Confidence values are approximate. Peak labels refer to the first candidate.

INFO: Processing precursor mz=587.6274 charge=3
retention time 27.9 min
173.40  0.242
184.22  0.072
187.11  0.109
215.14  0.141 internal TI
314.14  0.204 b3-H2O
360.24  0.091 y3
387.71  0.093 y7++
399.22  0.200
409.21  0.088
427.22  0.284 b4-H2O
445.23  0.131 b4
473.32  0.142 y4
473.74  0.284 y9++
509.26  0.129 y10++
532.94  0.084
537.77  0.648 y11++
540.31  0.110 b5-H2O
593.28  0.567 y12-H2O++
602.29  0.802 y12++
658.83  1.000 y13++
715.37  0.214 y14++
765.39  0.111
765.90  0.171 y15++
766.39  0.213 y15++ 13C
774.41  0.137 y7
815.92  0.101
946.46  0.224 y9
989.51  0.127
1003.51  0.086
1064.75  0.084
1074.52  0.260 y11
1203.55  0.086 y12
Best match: ETTIIEGAGDDADIKGR (99%)
PTMs: none
Monoisotopic mass: 1759.8588 Da
Cleavages seen: 10 of 16
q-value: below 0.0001
Taxon: Ferrimicrobium acidiphilum
Neutral mass: 1759.860 Da

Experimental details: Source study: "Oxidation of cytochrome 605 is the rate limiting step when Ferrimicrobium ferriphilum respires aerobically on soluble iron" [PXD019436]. Sample origin: Ferrimicrobium acidiphilum DSM 19497. The study asks which respiratory proteins let the acidophilic actinobacterium Ferrimicrobium acidiphilum oxidise extracellular ferrous iron, combining in situ absorbance kinetics on intact cells with genomic and proteomic analysis. For the proteome, a single cell pellet was digested and fractionated offline into 12 fractions, each analysed by LC-MS/MS. Conditions of this sample: strain: DSM 19497; material: cells. Digestion enzyme: trypsin. Data were collected with HCD fragmentation on Orbitrap Fusion.